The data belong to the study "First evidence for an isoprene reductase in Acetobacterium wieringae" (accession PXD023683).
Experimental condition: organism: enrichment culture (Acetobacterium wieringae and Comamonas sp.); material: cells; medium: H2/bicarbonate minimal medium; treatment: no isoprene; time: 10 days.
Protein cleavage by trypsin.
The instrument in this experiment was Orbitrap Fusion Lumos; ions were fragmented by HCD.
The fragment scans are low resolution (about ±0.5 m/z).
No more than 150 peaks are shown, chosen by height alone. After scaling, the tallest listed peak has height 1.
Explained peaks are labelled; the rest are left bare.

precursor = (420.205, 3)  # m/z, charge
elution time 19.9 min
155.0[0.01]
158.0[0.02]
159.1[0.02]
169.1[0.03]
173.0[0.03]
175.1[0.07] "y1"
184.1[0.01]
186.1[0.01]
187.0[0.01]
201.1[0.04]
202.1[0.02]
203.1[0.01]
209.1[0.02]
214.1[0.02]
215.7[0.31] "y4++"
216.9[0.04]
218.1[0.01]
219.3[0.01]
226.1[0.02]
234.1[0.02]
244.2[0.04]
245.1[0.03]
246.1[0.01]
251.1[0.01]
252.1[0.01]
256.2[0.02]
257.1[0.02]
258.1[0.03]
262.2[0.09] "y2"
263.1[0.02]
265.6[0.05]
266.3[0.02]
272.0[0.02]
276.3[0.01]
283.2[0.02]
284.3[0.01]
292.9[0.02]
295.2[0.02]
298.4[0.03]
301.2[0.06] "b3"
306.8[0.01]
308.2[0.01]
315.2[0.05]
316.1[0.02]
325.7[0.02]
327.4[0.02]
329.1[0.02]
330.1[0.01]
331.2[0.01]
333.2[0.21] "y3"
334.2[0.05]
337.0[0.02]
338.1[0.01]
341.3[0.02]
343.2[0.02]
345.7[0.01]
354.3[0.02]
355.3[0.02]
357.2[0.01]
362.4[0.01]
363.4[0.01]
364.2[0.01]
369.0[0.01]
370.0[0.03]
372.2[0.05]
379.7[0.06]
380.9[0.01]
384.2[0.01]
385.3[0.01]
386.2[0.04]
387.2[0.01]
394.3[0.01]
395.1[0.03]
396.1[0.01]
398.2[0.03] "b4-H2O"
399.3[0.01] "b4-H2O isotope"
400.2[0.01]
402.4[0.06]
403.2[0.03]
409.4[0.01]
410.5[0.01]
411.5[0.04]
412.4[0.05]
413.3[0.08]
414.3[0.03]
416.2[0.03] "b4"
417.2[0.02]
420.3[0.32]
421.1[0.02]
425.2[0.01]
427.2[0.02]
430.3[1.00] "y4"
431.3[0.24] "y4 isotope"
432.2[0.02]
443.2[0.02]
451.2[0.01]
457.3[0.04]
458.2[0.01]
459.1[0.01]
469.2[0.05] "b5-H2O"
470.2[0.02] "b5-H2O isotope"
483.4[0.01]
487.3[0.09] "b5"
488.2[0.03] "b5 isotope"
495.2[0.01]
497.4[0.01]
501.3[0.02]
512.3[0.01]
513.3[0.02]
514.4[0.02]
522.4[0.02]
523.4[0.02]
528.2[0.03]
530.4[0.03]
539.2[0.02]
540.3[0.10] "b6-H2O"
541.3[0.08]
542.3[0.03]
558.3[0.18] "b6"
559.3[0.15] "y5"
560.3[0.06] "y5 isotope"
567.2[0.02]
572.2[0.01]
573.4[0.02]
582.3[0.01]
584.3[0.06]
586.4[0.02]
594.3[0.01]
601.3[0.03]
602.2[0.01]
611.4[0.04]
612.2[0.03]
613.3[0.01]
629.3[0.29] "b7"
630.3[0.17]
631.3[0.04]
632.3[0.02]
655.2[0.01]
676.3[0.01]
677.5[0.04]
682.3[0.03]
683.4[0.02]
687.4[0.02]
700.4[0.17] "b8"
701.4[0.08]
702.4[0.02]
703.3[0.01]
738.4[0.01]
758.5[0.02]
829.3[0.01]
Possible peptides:
#1 GDKDAAAAEPASR (0.99)
Molecular formula: C50H83N17O21
Calculated mass: 1257.5949 Da
Share of listed intensity explained: 49%
Bond coverage: 10 of 12
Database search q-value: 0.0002